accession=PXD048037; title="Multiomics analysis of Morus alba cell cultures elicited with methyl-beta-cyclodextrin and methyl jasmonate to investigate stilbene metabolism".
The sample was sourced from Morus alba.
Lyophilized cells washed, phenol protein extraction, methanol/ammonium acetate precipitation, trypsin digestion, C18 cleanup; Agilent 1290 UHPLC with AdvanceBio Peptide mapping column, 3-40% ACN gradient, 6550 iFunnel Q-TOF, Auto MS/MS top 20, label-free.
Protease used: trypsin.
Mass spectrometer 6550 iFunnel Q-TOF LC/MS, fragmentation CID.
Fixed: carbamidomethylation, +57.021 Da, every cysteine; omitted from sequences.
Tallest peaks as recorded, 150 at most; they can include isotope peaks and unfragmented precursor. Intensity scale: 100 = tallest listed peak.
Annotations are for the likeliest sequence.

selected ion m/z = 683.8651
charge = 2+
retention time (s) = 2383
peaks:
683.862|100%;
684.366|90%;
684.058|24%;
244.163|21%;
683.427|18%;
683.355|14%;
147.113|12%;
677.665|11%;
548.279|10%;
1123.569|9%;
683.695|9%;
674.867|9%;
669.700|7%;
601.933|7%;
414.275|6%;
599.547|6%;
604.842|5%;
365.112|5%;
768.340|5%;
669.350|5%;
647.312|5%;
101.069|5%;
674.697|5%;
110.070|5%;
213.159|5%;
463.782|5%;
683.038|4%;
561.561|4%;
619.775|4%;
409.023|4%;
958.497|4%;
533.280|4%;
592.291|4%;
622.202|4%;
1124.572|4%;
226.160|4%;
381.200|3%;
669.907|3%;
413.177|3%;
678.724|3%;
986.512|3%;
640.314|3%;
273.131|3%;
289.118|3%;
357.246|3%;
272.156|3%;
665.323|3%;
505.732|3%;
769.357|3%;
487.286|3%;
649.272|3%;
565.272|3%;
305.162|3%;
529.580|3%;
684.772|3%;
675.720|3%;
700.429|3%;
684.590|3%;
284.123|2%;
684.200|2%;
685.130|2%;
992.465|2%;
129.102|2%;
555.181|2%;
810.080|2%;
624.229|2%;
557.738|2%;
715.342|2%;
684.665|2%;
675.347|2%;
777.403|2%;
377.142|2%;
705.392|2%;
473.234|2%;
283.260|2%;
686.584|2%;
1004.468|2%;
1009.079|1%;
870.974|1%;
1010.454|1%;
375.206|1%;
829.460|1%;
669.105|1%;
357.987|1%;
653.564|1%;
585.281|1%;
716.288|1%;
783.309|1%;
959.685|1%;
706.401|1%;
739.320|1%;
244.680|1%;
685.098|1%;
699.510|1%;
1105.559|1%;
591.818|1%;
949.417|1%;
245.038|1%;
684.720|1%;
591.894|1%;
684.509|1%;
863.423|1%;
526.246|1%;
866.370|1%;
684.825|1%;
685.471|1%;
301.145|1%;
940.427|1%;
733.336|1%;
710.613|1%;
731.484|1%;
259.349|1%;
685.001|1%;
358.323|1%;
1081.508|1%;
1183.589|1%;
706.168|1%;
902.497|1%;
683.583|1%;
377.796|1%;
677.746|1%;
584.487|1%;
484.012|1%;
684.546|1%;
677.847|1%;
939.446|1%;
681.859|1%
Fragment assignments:
147.113 y1 +K
244.163 y2 +P
357.246 y3 +I
700.429 y6 +TLE
829.460 y7 +E
958.497 y8 +E
548.279 y9²⁺ +H
272.156 b3 +ALS
768.340 b7
1010.454 b9 +LE
505.732 b9²⁺
1123.569 b10 +I
129.102 y1-H2O
863.423 b8-H2O
992.465 b9-H2O
1105.559 b10-H2O
674.867 p-H2O²⁺
675.347 p-NH3²⁺
110.070 imm H
1124.572 b10 M+1
Putative IDs:
1) ALSHEETLEIPK (prob. 0.99)
PTMs: none
Chemical formula: C60H99N15O21
Theoretical neutral mass: 1365.7140 Da
Cleavages seen: 8 of 11
Measured neutral mass: 1365.716 Da
Stretches of unproven order: A1-S3, L8-E9